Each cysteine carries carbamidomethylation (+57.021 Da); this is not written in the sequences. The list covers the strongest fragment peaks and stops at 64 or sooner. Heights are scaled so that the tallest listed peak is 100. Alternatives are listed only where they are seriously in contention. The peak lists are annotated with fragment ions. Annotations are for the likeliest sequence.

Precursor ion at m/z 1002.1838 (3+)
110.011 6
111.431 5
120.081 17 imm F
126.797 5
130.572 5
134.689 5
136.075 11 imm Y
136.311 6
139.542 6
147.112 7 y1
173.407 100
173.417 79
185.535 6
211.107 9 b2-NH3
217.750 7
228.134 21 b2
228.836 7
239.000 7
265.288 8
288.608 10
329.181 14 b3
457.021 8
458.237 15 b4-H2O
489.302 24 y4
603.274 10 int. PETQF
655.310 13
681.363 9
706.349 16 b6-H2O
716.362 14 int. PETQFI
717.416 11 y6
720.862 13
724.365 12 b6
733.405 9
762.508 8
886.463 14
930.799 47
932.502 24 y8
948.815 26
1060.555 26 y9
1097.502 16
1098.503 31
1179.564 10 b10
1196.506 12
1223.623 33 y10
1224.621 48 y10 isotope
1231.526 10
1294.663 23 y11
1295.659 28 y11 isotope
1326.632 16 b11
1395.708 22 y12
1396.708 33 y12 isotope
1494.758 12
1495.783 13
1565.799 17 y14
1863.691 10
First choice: VQTFTFPETQFIAVTAYQNTDITQLK [0.99]
Calculated monoisotopic mass: 3003.5230 Da
Error: +2.2 ppm
Explained intensity: 47%
Cleavages seen: 14 of 25
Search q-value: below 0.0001
Species: Homo sapiens
Neutral mass: 3003.530 Da
Residues the ladder does not order: V1-Q2, F4-F6, P7-Q10, A13-V14, N19-T20, D21-I22, T23-L25

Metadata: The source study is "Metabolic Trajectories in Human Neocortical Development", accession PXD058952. Organism: Homo sapiens. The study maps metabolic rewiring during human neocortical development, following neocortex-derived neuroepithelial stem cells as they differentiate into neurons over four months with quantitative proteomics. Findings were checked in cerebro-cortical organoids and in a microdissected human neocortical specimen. Proteins were subjected to digestion with trypsin. Data were collected with HCD fragmentation on Orbitrap Fusion.